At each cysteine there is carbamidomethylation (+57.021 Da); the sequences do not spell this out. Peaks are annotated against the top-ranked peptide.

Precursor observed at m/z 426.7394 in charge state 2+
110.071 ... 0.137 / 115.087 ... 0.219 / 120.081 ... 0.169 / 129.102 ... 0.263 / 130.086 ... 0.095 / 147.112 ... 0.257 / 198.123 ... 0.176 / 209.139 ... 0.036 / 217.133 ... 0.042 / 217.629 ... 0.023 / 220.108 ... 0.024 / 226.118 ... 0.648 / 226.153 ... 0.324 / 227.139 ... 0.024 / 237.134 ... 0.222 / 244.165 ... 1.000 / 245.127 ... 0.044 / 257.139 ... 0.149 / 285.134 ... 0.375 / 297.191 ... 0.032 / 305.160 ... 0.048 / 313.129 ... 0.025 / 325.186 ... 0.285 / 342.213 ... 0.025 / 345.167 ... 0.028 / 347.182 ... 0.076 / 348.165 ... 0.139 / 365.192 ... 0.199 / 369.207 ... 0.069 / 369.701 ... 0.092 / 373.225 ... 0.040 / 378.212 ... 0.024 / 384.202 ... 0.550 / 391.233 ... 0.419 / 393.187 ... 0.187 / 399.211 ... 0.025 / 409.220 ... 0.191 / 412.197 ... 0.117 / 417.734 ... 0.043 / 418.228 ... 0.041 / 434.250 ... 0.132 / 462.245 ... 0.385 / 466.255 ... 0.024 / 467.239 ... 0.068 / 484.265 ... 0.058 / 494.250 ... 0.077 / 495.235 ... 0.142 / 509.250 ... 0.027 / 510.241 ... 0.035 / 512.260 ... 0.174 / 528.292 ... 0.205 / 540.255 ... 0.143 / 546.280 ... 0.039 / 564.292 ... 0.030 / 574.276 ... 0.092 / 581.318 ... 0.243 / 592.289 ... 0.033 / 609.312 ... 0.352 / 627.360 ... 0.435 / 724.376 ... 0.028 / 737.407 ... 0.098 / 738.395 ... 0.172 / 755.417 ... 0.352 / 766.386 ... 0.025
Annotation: 147.112 = y1 +K; 244.165 = y2 +P; 391.233 = y3 +F; 528.292 = y4 +H; 627.360 = y5 +V; 755.417 = y6 +Q; 378.212 = y6^2; 226.118 = b2 +PQ; 325.186 = b3 +V; 462.245 = b4 +H; 609.312 = b5 +F; 305.160 = b5^2; 129.102 = y1-H2O; 130.086 = y1-NH3; 226.153 = y2-H2O; 227.139 = y2-NH3; 373.225 = y3-H2O; 738.395 = y6-NH3; 369.701 = y6-NH3^2; 592.289 = b5-NH3; 198.123 = a2; 297.191 = a3; 434.250 = a4; 581.318 = a5; 417.734 = prec-H2O^2; 418.228 = prec-NH3^2; 209.139 = internal-VH-CO; 217.133 = internal-FP-CO; 237.134 = internal-VH; 245.127 = internal-FP; 257.139 = internal-HF-CO; 285.134 = internal-HF; 365.192 = internal-QVH; 384.202 = internal-VHF; 512.260 = internal-QVHF; 110.071 = immonium H; 120.081 = immonium F
Proposed peptides:
1. PQVHFPK, probability 99%
PTMs: none
Precursor mass error: -1.3 ppm
Protein match: Kallikrein-5 (KLK5, Q9Y337)
Protein positions: 196-202
Order not shown by the fragments: none

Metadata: Derived from Homo sapiens. Fragmentation by HCD.